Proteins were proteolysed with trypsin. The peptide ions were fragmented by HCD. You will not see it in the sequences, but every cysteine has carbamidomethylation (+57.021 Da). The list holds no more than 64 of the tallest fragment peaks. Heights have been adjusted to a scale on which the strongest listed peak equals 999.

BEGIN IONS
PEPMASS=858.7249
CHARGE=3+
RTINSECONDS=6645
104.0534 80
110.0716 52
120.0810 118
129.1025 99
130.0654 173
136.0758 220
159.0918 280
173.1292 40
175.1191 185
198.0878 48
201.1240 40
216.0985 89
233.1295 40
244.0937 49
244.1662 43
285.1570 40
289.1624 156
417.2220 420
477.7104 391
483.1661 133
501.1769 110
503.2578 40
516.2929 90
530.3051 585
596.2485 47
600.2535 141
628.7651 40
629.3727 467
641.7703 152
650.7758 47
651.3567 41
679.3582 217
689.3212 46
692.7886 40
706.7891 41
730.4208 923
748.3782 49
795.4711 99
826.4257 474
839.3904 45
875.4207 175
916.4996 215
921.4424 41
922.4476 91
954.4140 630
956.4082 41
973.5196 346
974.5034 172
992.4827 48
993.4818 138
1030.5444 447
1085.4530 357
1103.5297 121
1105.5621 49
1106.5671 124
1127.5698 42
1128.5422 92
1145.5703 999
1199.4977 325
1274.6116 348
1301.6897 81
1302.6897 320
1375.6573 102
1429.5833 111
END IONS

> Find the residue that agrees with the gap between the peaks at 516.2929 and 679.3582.
The residue mass of tyrosine (Y) is 163.0633, which matches the gap of 163.0653.

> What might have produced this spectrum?
* PYRVYCDMNTEN(deam)GGWTVIQNR, probability 0.99

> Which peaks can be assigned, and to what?
| m/z | ion |
|---|---|
| 1145.57 | y10 |
| 730.42 | y6 |
| 954.41 | b7 |
| 530.31 | y4 |
| 629.37 | y5 |
| 1030.54 | y9 |
| 417.22 | b3 |
| 477.71 | b7++ |
| 1085.45 | b8 |
| 1274.61 | y11 |
| 973.52 | y8 |
| 1199.50 | b9 |
| 159.09 | immonium W |
| 136.08 | immonium Y |
| 679.36 | b5 |
| 916.50 | y7 |
| 175.12 | y1 |
| 289.16 | y2 |
| 641.77 | b10-H2O++ |
| 600.25 | b9++ |
| 1429.58 | b11 |
| 1375.66 | y12 |
| 1128.54 | y10-NH3 |
| 516.29 | b4 |
| 216.10 | int NT |
| 104.05 | immonium M |
| 198.09 | int NT-H2O |
| 650.78 | b10++ |
| 839.39 | b6 |
| 1127.57 | y10-H2O |
| 706.79 | b11-NH3++ |
| 651.36 | a5 |
| 173.13 | int TV-CO |
| 201.12 | int TV |
| 233.13 | a2 |

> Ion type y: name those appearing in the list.
y1, y2, y4, y5, y6, y7, y8, y9, y10, y11 and y12.

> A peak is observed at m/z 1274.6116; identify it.
The signal at m/z 1274.6116 is annotated y11: the last 11 residues (ENGGWTVIQNR), charge 1+.